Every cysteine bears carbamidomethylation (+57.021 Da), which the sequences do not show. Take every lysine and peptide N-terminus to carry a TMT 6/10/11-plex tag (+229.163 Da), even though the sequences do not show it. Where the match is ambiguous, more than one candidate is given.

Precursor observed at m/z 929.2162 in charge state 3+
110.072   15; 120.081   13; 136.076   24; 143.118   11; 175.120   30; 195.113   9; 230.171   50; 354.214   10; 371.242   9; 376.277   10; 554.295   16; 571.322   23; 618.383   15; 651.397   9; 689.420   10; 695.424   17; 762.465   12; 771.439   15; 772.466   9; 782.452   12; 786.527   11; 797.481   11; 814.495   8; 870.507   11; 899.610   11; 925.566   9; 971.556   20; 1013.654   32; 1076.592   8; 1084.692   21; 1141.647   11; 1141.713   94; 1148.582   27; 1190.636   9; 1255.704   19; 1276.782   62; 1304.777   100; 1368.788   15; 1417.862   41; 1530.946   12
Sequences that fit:
1) QKALNAGYILNGLTVSIPGLER (prob. 0.99)
PTMs: only the fixed ones
Elemental formula: C120[13C]8H215N31[15N]2O35
Theoretical neutral mass: 2784.6267 Da
Precursor mass error: +0.0 ppm
Explained intensity: 71%
Bond coverage: 13 of 21
From protein: Coatomer subunit gamma-1 (COPG1, Q9Y678)
Residues: 539-560
Species: Homo sapiens
Observed mass: 2784.627 Da
Order not shown by the fragments: Q1-A3, N11-L13, S16-I17, P18-E21
Peak annotations: 136.076 is Imm-Y, 175.120 is y1+, 230.171 is tag ion, 554.295 is y5-NH3+, 571.322 is y5+, 771.439 is y7+, 786.527 is b3+, 870.507 is y8+, 899.610 is b4+, 971.556 is y9+, 1013.654 is b5+, 1084.692 is b6+, 1141.713 is b7+, 1255.704 is y12+, 1276.782 is a8+, 1304.777 is b8+, 1368.788 is y13+, 1417.862 is b9+, 1530.946 is b10+

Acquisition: This sample is of Homo sapiens origin. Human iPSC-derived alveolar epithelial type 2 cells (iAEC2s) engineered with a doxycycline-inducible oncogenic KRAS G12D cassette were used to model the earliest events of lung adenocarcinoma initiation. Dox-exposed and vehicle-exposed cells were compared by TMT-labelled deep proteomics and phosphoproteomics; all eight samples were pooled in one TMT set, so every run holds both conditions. The sample: strain: iPSC line with NKX2-1 GFP and SFTPC tdTomato reporters; material: iPSC-derived alveolar epithelial type 2 cells; genotype: doxycycline-inducible KRAS G12D in AAVS1; extract: whole proteome; tmt mix: doxycycline vs vehicle. Digestion of the proteins employed trypsin. Instrument used: Q Exactive HF-X. The peak lists were processed by MaxQuant, which moves fragments of known charge to their 1+ m/z.